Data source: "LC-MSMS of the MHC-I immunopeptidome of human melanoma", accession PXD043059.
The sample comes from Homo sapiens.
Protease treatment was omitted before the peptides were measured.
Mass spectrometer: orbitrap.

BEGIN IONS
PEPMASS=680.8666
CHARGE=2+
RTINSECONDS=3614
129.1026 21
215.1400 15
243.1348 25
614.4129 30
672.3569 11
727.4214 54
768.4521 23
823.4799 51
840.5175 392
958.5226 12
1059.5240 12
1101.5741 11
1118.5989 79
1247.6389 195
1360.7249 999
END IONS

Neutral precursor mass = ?
1359.719 Da, from (m/z − 1.00728) × 2.

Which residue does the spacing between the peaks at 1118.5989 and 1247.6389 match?
The step is 129.0400; glutamate (E) has residue mass 129.0426 and matches it.

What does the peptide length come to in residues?
Its length is 11 residues.

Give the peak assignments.
a(2) (215.1400), b(2) (243.1348), y(5) (614.4129), parent-NH3^2 (672.3569), y(7)-NH3 (823.4799), b(8) (1059.5240), y(9)-NH3 (1101.5741), y(9) (1118.5989), y(10) (1247.6389), parent (1360.7249)

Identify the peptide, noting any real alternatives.
#1 IEYDPERRLGI | 0.99

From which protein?
H/ACA ribonucleoprotein complex subunit DKC1 (DKC1, O60832), residues 205 to 215.